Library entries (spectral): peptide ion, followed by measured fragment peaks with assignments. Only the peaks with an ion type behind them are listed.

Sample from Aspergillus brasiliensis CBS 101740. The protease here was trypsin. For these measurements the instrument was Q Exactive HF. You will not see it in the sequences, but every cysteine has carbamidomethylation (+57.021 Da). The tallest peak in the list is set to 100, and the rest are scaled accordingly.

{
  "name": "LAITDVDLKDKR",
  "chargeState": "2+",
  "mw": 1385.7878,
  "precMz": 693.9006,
  "mz": [1202.664,1089.583,1084.580,988.541,873.508,774.446,659.422,637.361,601.840,545.297,303.214,185.128,175.118,157.133],
  "intensity": [17.9,79.1,20.8,32.3,22.2,19.4,22.6,21.6,30.2,40.2,100.0,57.5,62.3,26.3],
  "ion": ["y_10","y_9","b_10","y_8","y_7","y_6","y_5","y_11^2","y_10^2","y_9^2","y_2","b_2","y_1","a_2"]
}
Confidence: high, 99%

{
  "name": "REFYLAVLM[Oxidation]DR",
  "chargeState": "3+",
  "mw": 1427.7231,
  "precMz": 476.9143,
  "mz": [709.374,596.284,550.265,486.267,433.223,175.119,136.076,120.081],
  "intensity": [24.6,43.7,20.1,38.1,16.4,38.3,32.3,100.0],
  "ion": ["b_5","b_4","y_4","y_4-64","b_3","y_1","immonium Y","immonium F"]
}
Confidence: high, 99%